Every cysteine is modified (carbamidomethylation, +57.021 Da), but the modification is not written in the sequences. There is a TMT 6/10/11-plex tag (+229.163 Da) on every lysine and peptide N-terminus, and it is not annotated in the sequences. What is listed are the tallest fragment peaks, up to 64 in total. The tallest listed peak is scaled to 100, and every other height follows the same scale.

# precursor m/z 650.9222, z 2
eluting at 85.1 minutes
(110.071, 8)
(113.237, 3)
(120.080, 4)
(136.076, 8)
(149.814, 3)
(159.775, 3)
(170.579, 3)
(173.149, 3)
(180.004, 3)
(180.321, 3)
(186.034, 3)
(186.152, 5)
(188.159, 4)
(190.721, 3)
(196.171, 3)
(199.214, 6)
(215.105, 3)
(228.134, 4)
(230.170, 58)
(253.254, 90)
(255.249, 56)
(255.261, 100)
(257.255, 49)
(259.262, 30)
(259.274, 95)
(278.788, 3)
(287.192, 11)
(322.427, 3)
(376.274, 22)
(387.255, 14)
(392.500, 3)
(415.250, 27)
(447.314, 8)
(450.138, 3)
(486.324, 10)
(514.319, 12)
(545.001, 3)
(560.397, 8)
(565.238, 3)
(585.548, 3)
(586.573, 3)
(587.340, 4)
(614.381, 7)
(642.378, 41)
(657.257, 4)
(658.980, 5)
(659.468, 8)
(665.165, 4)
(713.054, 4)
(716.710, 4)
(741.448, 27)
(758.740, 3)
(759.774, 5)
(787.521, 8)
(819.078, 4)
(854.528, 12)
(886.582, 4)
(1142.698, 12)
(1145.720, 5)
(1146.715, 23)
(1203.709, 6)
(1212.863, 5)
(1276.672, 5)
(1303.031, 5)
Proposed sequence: GQVQVLAK
How sure: confident, 99%
Modified residues: only the fixed ones | Formula: C53[13C]8H107N13[15N]2O15 | Monoisotopic mass: 1299.8280 Da | Precursor mass error: +1.4 ppm | Cleavages seen: 7 of 7 | Protein match: Strictosidine synthase conserved region domain-containing protein (MGAL_10B056533, A0A8B6FWT2) | Position in protein: 120-127 | Protein's organism: Mytilus galloprovincialis | Observed mass: 1299.830 Da
Explained peaks:
(110.071, 8) n/a
(113.237, 3) n/a
(120.080, 4) n/a
(136.076, 8) n/a
(149.814, 3) n/a
(159.775, 3) n/a
(170.579, 3) n/a
(173.149, 3) n/a
(180.004, 3) n/a
(180.321, 3) n/a
(186.034, 3) n/a
(186.152, 5) n/a
(188.159, 4) n/a
(190.721, 3) n/a
(196.171, 3) n/a
(199.214, 6) n/a
(215.105, 3) n/a
(228.134, 4) n/a
(230.170, 58) whole tag
(253.254, 90) n/a
(255.249, 56) n/a
(255.261, 100) n/a
(257.255, 49) n/a
(259.262, 30) n/a
(259.274, 95) n/a
(278.788, 3) n/a
(287.192, 11) b1
(322.427, 3) n/a
(376.274, 22) y1
(387.255, 14) a2
(392.500, 3) n/a
(415.250, 27) b2
(447.314, 8) y2
(450.138, 3) n/a
(486.324, 10) a3
(514.319, 12) b3
(545.001, 3) n/a
(560.397, 8) y3
(565.238, 3) n/a
(585.548, 3) n/a
(586.573, 3) n/a
(587.340, 4) n/a
(614.381, 7) a4
(642.378, 41) b4
(657.257, 4) n/a
(658.980, 5) n/a
(659.468, 8) y4
(665.165, 4) n/a
(713.054, 4) n/a
(716.710, 4) n/a
(741.448, 27) b5
(758.740, 3) n/a
(759.774, 5) n/a
(787.521, 8) y5
(819.078, 4) n/a
(854.528, 12) b6
(886.582, 4) y6
(1142.698, 12) n/a
(1145.720, 5) n/a
(1146.715, 23) n/a
(1203.709, 6) n/a
(1212.863, 5) n/a
(1276.672, 5) n/a
(1303.031, 5) n/a

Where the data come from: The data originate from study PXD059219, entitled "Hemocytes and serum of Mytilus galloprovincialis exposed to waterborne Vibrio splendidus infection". The sample is from Mytilus galloprovincialis. Peptides were produced with trypsin as the protease. Note that the instrument was LTQ Orbitrap Elite.